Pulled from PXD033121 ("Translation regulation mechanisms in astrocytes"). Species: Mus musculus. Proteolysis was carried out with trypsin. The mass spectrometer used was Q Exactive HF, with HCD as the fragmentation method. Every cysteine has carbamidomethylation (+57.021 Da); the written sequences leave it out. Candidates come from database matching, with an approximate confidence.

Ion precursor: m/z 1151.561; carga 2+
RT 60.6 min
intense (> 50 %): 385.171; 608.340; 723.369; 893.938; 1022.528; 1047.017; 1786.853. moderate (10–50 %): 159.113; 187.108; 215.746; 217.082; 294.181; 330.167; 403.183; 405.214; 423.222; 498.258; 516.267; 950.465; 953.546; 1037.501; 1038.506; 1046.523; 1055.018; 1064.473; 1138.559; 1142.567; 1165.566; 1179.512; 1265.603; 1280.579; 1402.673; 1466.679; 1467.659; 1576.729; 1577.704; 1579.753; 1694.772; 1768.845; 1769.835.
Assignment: no peptide assigned
Neutral mass: 2301.107 Da